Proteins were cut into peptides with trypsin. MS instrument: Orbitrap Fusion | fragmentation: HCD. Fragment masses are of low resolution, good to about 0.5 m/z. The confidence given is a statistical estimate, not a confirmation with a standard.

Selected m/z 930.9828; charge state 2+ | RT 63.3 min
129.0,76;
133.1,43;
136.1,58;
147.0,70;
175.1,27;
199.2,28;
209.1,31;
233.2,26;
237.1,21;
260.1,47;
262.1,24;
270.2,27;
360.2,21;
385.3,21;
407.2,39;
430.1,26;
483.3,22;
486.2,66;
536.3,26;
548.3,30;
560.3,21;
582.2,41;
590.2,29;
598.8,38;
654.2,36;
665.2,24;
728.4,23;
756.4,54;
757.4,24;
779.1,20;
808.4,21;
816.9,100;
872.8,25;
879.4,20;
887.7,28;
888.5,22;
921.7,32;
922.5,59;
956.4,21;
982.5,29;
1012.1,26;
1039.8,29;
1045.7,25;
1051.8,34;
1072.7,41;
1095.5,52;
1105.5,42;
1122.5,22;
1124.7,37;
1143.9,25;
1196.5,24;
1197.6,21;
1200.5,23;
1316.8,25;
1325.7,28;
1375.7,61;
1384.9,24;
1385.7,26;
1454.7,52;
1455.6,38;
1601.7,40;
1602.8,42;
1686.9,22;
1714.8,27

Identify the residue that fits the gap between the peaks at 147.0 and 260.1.
gap=113.1; residue=leucine or isoleucine (L/I); residue mass=113.1

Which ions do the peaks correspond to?
y1 +K 147.0
y2 +I 260.1
y3 +F 407.2
y4 +E 536.3
y7 +LTE 879.4
y9 +PE 1105.5
y13^2 816.9
b6 756.4
b8 +PE 982.5
b9 +L 1095.5
b9^2 548.3
b10 +T 1196.5
b10^2 598.8
b11 +E 1325.7
b12 +E 1454.7
b13 +F 1601.7
b14 +I 1714.8
y1-H2O 129.0
a4 486.2
a6 728.4
a14 1686.9
p-H2O^2 921.7
b6 M+1 757.4
b10 M+1 1197.6
b12 M+1 1455.6
b13 M+1 1602.8

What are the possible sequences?
VEERELPELTEEFIK
Estimated probability: 0.99

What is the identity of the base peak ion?
m/z 816.9, ion y13^2, the last 13 residues (ERELPELTEEFIK), charge 2+.